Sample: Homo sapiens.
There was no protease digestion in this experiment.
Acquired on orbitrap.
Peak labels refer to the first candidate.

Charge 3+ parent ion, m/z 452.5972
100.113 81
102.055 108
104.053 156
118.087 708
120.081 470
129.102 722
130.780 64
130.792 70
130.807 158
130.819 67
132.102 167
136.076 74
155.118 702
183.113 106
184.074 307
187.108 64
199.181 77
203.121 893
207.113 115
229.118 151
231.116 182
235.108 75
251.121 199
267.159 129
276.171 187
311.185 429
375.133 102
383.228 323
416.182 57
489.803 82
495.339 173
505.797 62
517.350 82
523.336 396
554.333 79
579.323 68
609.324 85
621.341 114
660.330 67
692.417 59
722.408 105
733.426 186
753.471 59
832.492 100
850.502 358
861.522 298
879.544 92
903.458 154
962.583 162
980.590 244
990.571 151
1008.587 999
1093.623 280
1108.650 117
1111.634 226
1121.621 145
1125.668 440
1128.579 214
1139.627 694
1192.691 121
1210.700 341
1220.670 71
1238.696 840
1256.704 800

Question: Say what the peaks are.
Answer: immonium E (102.055), immonium M (104.053), y1 (118.087), immonium F (120.081), a2 (203.121), y2-H2O (229.118), b2 (231.116), y8++ (489.803), internal FKKI (517.350), y9-H2O++ (554.333), y5 (609.324), y6 (722.408), y7-H2O (832.492), y7 (850.502), b8 (962.583), y9-NH3 (1108.650), y9 (1125.668), a10 (1210.700), b10 (1238.696), y10 (1256.704)

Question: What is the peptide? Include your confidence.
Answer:
#1 VMFKKIKSFEV (99%)